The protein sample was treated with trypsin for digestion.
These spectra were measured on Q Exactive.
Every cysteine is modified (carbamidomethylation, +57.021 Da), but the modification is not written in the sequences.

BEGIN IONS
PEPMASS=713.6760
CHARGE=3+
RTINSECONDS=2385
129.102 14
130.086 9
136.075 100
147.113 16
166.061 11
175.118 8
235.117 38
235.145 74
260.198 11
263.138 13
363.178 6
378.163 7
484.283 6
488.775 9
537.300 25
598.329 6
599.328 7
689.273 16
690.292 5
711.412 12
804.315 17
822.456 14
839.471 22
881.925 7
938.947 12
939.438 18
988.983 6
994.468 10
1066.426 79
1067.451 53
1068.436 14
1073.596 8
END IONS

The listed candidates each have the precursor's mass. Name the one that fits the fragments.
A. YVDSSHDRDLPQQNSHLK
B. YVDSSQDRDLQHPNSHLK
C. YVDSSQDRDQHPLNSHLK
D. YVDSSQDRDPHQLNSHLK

D
Matched b and y ion counts: 8 for A, 10 for B, 11 for C and 13 for D.

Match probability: 99%
Interpreted peaks: y1+ 147.11 | y2+ 260.20 | y4+ 484.28 | y5+ 598.33 | y6+ 711.41 | y7+ 839.47 | y8++ 488.78 | y9+ 1073.60 | y9++ 537.30 | y16++ 938.95 | b2+ 263.14 | b3+ 378.16 | b9+ 1066.43 | y1-H2O+ 129.10 | y1-NH3+ 130.09 | y7-NH3+ 822.46 | a2+ 235.15 | int(PH) 235.12 | int(PHQ) 363.18 | imm(Y) 136.08